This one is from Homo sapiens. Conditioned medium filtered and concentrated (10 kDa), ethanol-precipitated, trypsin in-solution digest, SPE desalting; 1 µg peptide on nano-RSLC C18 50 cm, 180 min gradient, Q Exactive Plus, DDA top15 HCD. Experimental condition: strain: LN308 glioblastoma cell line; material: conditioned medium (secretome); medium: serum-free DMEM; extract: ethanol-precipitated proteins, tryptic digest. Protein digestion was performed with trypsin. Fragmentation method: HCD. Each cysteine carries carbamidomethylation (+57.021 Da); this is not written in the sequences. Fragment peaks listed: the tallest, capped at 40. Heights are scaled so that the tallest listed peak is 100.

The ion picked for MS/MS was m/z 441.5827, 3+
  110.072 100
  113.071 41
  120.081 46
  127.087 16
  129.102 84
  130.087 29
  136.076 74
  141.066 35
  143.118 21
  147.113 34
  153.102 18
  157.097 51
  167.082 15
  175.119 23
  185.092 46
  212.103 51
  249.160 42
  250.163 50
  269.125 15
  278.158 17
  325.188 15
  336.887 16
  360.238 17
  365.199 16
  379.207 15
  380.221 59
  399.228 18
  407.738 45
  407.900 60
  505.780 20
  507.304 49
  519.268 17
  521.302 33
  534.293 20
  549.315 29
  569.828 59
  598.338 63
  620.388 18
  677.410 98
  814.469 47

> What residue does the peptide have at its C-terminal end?
Lysine, symbol K.

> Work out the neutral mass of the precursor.
M = (m/z − 1.00728) × 3 = 1321.726 Da.

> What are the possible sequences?
[Delta:H(2)C(2)]-TGPNLHGLFGRK
Reliability: good, 85%

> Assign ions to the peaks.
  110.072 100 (imm. H)
  113.071 41 (unassigned)
  120.081 46 (imm. F)
  127.087 16 (unassigned)
  129.102 84 (y1-H2O)
  130.087 29 (y1-NH3)
  136.076 74 (unassigned)
  141.066 35 (unassigned)
  143.118 21 (unassigned)
  147.113 34 (y1)
  153.102 18 (unassigned)
  157.097 51 (a2)
  167.082 15 (b2-H2O)
  175.119 23 (unassigned)
  185.092 46 (b2)
  212.103 51 (int(PN))
  249.160 42 (unassigned)
  250.163 50 (unassigned)
  269.125 15 (int(GPN))
  278.158 17 (unassigned)
  325.188 15 (int(PNL))
  336.887 16 (unassigned)
  360.238 17 (y3)
  365.199 16 (unassigned)
  379.207 15 (unassigned)
  380.221 59 (y10^3)
  399.228 18 (y7-NH3^2)
  407.738 45 (y7^2)
  407.900 60 (unassigned)
  505.780 20 (unassigned)
  507.304 49 (y4)
  519.268 17 (int(PNLHG))
  521.302 33 (y9^2)
  534.293 20 (unassigned)
  549.315 29 (unassigned)
  569.828 59 (y10^2)
  598.338 63 (y11^2)
  620.388 18 (y5)
  677.410 98 (y6)
  814.469 47 (y7)